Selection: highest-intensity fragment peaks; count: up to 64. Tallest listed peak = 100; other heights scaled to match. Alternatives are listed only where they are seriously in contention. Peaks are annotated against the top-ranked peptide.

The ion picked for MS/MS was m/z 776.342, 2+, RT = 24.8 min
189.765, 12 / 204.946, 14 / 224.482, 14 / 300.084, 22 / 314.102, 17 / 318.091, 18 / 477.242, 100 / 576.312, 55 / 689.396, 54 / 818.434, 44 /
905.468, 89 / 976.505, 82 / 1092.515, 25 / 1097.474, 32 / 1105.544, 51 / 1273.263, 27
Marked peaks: 477.24 y5; 905.47 y9; 976.51 y10; 576.31 y6; 689.40 y7; 1105.54 y11; 818.43 y8; 300.08 b3-18; 318.09 b3
Proposed sequence: DDSEEASEIVGTSGR (prob. 99%)
Mods: none
Calculated monoisotopic mass: 1550.6696 Da
Explained intensity: 78%
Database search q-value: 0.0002
Residues the ladder does not order: D1-S3, G11-R15

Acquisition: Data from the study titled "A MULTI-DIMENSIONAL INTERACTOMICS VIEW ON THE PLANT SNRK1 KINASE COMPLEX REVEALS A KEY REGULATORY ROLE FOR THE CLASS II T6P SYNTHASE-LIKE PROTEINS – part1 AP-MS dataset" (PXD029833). Source organism: Arabidopsis thaliana. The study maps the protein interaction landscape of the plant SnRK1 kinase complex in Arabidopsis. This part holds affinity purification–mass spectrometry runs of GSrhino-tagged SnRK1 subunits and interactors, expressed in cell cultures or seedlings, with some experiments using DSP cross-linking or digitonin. The proteins were cleaved with trypsin.